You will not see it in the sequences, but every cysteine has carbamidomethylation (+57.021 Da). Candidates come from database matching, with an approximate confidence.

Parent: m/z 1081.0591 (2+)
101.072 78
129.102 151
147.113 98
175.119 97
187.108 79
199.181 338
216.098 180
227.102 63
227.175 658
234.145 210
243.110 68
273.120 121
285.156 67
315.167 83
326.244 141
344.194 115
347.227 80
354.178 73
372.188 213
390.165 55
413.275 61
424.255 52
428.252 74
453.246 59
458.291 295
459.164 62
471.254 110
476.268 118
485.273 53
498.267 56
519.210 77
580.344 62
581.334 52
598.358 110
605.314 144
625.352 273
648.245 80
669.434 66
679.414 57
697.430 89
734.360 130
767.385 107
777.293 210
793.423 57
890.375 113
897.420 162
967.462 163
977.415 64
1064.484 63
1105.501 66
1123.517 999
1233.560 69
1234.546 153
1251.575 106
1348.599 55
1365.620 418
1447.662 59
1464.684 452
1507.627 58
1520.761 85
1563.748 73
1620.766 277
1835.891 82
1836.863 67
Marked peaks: immonium Q at 101.072 | y1-H2O at 129.102 | y1 at 147.113 | int(VS) at 187.108 | a2 at 199.181 | int(SQ) at 216.098 | int(PE) at 227.102 | b2 at 227.175 | y2 at 234.145 | int(NQ) at 243.110 | int(SQG) at 273.120 | int(QGV) at 285.156 | int(VSQ) at 315.167 | b3 at 326.244 | y3 at 347.227 | int(VSQG) at 372.188 | int(PEY) at 390.165 | b4 at 413.275 | int(LVSQ) at 428.252 | y4 at 476.268 | int(PEYE) at 519.210 | b6-H2O at 580.344 | b6-NH3 at 581.334 | b6 at 598.358 | y5 at 605.314 | a7 at 669.434 | b7-H2O at 679.414 | b7 at 697.430 | y6 at 734.360 | int(PEYEEE) at 777.293 | y7 at 897.420 | y9-H2O at 1105.501 | y9 at 1123.517 | y10-H2O at 1233.560 | y10-NH3 at 1234.546 | y10 at 1251.575 | y11-NH3 at 1348.599 | y11 at 1365.620 | y12-NH3 at 1447.662 | y12 at 1464.684 | y13 at 1563.748 | y14 at 1620.766
Suggested sequence: LLVSQGVVNQPEYEEEISK
Estimated confidence: confident, 99%
Lower-ranked matches: none close
Theoretical neutral mass: 2160.0950 Da
Bonds covered: 16 of 18
Source protein: 2-oxoglutarate dehydrogenase complex component E1 (OGDH, Q02218)
Observed mass: 2160.104 Da
Residues whose order the peaks leave open: P11-E12

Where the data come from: The sample is from Homo sapiens. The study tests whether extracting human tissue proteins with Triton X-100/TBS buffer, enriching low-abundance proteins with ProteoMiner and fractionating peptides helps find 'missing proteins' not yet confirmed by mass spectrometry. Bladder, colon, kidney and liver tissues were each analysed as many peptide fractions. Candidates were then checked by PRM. Conditions of this sample: material: liver tissue; method: LC-MS/MS, Q Exactive HF. How were the ions fragmented? By HCD.